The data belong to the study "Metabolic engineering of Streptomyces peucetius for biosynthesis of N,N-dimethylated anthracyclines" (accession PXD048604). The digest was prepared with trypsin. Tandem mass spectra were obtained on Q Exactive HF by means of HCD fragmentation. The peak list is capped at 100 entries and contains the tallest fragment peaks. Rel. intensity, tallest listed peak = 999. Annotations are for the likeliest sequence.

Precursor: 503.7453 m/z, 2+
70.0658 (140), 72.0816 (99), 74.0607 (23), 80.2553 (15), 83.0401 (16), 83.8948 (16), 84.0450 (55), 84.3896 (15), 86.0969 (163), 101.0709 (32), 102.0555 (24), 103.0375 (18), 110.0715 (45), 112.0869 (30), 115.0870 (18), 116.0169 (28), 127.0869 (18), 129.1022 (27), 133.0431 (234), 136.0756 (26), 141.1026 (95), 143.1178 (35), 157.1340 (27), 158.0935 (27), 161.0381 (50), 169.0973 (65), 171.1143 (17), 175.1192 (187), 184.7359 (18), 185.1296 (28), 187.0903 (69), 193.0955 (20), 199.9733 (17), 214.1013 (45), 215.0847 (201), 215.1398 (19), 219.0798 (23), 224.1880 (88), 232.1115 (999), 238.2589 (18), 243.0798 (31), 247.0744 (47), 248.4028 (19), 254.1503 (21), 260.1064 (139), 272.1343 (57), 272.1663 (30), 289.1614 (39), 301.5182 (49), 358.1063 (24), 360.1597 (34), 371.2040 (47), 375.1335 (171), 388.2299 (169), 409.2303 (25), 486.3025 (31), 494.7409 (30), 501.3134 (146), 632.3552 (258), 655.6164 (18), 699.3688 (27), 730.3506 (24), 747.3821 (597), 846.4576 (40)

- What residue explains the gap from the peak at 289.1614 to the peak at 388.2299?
  The difference is 99.0685, which corresponds to valine (V), residue mass 99.0684.

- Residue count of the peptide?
  The peptide is 8 residues long.

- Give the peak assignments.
  * 175.12 = y1
* 289.16 = y2
* 388.23 = y3
* 501.31 = y4
* 632.36 = y5
* 747.38 = y6
* 846.46 = y7
* 260.11 = b2
* 375.13 = b3
* 158.09 = y1-NH3
* 272.13 = y2-NH3
* 371.20 = y3-NH3
* 730.35 = y6-NH3
* 133.04 = a1
* 232.11 = a2
* 494.74 = precursor-H2O(2+)
* 219.08 = internal DM-CO
* 247.07 = internal DM
* 360.16 = internal DMI
* 72.08 = immonium V
* 86.10 = immonium L/I
* 112.09 = immonium R-NH3

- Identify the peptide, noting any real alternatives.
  {"C[Carbamidomethyl]VDMIVNR": "99%"}